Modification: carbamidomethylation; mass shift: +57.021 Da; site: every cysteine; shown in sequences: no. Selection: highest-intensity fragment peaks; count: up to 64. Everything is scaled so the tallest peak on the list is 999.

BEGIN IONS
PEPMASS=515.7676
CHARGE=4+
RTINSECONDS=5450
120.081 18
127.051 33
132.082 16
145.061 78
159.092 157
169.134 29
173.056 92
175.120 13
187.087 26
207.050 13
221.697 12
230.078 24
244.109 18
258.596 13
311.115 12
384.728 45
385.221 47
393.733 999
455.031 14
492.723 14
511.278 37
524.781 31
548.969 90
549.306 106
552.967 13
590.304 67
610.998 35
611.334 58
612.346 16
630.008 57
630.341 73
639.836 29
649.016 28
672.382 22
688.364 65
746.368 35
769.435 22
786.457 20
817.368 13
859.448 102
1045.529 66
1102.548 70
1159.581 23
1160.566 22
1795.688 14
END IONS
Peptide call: DGGWLRPVMFDPSSRIAR
Confidence: confident
Modifications: none | Formula: C91H142N28O25S | Calculated mass: 2059.0422 Da | Precursor error: -0.4 ppm | Explained intensity: 81% | Measured neutral mass: 2059.041 Da | Order taken from the database: P12-A17
Annotated peaks:
120.081  imm. F
145.061  a2
159.092  imm. W
173.056  b2
175.120  y1
230.078  b3
244.109  internal GW
384.728  y7-H2O²⁺
385.221  y7-NH3²⁺
393.733  y7²⁺
511.278  y13³⁺
524.781  y9²⁺
548.969  y14³⁺
549.306  y14³⁺ M+1
590.304  y10²⁺
610.998  y15³⁺
611.334  y15³⁺ M+1
612.346  internal PSSRIA
630.008  y16³⁺
630.341  y16³⁺ M+1
639.836  y11²⁺
649.016  y17³⁺
672.382  y6-NH3
688.364  y12²⁺
769.435  y7-NH3
786.457  y7
1159.581  b10

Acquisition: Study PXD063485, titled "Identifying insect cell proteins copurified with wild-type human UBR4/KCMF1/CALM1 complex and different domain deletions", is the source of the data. Species of origin: Trichoplusia ni. Recorded for this sample: strain: High Five cells; material: purified recombinant human UBR4/KCMF1/CALM1 complex with copurified insect proteins; extract: HisTrap affinity and size-exclusion purification. The protease here was Asp-N. Fragmentation was carried out by HCD, with Orbitrap Exploris 480 as the instrument.